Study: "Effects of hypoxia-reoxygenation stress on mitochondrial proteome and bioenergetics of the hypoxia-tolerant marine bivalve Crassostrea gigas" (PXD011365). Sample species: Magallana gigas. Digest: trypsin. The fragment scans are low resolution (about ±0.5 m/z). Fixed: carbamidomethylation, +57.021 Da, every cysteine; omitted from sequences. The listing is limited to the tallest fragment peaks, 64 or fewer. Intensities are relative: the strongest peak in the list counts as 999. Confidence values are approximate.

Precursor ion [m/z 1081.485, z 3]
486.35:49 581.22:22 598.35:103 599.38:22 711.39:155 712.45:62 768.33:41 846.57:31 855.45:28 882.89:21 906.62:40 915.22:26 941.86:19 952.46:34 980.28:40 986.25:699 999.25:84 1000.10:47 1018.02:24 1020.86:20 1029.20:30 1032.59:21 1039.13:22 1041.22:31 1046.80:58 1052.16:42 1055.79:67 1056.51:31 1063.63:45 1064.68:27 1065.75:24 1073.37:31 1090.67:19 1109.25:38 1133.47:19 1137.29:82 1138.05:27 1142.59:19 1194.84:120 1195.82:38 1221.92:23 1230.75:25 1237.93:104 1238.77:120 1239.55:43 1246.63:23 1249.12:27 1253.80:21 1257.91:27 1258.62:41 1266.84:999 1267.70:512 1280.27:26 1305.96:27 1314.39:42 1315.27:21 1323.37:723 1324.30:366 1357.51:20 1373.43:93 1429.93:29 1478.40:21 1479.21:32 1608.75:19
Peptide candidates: {"DGDPNVIGSDYINANFITMDEDSSADPNKK": 0.90}
Mods: none; Molecular formula: C136H208N36O54S; Matched intensity: 62%; Bond coverage: 13 of 29; Observed mass: 3241.433 Da; Order taken from the database: D1-D3, N5-V6, N13-A14, N15-D20, E21-D22, S23-D26, P27-K30
Peak identities:
486.35	y4
581.22	b6-17
598.35	b6
599.38	b6+i
711.39	b7
712.45	b7+i
768.33	b8
846.57	y8
855.45	b9
906.62	y16(2+)
952.46	b10-18
986.25	y27(3+)
999.25	y18(2+)
1055.79	y19(2+)
1090.67	y10
1133.47	b11
1137.29	y20(2+)
1194.84	y21(2+)
1237.93	y22(2+)
1246.63	b12
1266.84	y23(2+)
1323.37	y24(2+)
1429.93	y26(2+)
1478.40	y27(2+)